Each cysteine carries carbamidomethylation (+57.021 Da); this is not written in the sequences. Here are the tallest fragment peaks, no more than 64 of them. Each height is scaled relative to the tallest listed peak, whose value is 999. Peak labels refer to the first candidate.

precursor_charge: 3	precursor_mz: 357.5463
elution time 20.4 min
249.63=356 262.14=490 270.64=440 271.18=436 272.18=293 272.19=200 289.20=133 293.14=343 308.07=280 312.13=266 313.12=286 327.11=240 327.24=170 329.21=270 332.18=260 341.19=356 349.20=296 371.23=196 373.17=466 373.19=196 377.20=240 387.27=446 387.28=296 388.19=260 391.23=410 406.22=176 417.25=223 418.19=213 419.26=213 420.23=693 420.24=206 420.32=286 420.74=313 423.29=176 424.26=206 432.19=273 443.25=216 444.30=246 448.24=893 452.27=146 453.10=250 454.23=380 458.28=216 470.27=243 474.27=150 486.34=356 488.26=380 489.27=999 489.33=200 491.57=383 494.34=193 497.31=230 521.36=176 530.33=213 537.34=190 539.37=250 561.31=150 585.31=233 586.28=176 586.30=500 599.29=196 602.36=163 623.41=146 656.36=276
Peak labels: no assignments
Rank 1: unidentified

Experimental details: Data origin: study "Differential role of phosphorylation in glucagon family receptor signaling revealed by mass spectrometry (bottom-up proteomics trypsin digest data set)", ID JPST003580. Sampled organism(s): Homo sapiens. Protease used: trypsin.